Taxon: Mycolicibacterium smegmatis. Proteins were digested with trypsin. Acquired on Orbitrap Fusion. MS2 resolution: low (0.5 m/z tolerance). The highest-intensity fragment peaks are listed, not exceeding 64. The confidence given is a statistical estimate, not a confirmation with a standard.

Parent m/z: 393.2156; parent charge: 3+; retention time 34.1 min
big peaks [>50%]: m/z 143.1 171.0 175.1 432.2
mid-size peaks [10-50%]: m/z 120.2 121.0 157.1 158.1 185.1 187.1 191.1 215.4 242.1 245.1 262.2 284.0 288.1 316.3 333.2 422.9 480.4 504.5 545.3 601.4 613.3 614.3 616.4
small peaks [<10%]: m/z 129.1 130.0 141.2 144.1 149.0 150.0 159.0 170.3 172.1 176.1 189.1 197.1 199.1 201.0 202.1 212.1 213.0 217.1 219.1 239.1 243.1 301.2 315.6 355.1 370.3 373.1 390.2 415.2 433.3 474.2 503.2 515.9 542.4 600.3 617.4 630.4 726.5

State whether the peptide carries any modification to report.
None to report.

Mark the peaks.
175.1 -> y1, 630.4 -> y5, 422.9 -> y7^2, 480.4 -> y8^2, 515.9 -> y9^2, 219.1 -> b2, 157.1 -> y1-H2O, 542.4 -> y4-NH3, 201.0 -> b2-H2O, 191.1 -> a2, 120.2 -> imm(F)

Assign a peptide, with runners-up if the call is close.
FADTLAEVRR (prob. 0.99)

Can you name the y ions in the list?
y1, y5, y7, y8 and y9.